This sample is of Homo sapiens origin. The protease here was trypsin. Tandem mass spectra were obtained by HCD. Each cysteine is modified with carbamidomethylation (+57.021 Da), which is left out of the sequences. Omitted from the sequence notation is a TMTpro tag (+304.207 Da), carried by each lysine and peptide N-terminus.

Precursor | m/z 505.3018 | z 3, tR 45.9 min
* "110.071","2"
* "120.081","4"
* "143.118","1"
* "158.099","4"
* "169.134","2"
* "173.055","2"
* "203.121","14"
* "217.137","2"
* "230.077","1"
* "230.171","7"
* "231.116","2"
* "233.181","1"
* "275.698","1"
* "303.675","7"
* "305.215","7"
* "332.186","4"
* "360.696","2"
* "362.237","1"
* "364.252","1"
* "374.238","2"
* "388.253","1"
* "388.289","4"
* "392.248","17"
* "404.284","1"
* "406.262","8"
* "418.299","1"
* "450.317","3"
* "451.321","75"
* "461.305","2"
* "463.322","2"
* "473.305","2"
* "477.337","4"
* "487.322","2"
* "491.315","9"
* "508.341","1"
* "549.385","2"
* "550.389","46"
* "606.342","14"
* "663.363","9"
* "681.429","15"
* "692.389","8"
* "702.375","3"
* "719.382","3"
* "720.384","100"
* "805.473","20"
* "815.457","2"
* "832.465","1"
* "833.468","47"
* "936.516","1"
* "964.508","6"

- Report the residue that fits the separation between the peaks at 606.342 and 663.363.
  gap=57.021; residue=glycine (G); residue mass=57.021

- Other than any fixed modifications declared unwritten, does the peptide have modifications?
  None to report.

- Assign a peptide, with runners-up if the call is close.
  * SVDGGLMVK [0.99]

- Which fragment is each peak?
  173.055 internal DG; 203.121 internal MV-CO; 230.077 internal DGG; 231.116 internal MV; 275.698 y2(2+); 305.215 whole tag; 364.252 a1; 392.248 b1; 451.321 y1; 463.322 a2; 473.305 b2-H2O; 491.315 b2; 550.389 y2; 606.342 b3; 663.363 b4; 681.429 y3; 692.389 a5; 702.375 b5-H2O; 720.384 b5; 805.473 a6; 815.457 b6-H2O; 833.468 b6; 936.516 a7; 964.508 b7

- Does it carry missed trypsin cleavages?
  There are none.